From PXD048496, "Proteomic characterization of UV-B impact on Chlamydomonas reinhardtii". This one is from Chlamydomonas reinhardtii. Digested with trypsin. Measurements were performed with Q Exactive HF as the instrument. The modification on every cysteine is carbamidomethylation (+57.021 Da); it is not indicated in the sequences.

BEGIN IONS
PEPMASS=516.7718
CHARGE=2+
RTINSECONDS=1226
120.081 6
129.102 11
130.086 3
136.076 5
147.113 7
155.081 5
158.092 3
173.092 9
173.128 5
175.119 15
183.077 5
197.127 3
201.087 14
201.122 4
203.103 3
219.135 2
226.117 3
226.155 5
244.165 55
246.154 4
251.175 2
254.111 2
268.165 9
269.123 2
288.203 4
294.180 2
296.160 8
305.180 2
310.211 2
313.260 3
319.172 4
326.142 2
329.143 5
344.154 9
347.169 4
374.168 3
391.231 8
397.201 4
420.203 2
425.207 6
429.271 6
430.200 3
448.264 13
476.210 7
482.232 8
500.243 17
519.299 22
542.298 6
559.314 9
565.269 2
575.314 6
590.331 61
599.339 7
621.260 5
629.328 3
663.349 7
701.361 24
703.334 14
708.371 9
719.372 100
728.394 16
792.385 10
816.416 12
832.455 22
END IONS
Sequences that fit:
#1 EAIEAAGFPK [firm]
Theoretical neutral mass: 1031.5288 Da | Intensity explained: 55% | From protein: Mitochondrial substrate carrier protein (CHLRE_16g672650v5, A0A2K3CVN0) | Position in protein: 169-178
Labelled peaks:
| m/z | ion |
|---|---|
| 719.372 | y7 |
| 590.331 | y6 |
| 244.165 | y2 |
| 701.361 | y7-H2O |
| 832.455 | y8 |
| 201.087 | b2 |
| 129.102 | y1-H2O |
| 173.092 | a2 |
| 296.160 | b3-H2O |
| 391.231 | y3 |
| 147.113 | y1 |
| 120.081 | immonium F |
| 425.207 | b4-H2O |
| 183.077 | b2-H2O |
| 226.155 | y2-H2O |
| 329.143 | internal EAAG |
| 347.169 | internal AAGF |
| 130.086 | y1-NH3 |